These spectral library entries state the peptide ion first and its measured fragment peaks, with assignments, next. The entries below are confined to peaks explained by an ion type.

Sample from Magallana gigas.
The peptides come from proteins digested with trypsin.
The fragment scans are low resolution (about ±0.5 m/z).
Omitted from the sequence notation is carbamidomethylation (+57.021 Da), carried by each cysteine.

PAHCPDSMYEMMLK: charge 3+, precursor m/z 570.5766
339.82 -- 50 "b6^2"
466.22 -- 15 "b4"
530.32 -- 27 "b9^2"
622.96 -- 21 "y10^2"
651.37 -- 52 "y5"
652.35 -- 19 "y5+i"
678.42 -- 24 "b6"
694.17 -- 35 "y11-H2O^2 or y11-NH3^2"
765.34 -- 17 "b7"
814.40 -- 100 "y6"
815.43 -- 40 "y6+i"
896.39 -- 30 "b8"
1032.55 -- 16 "y8"
Estimated confidence: firm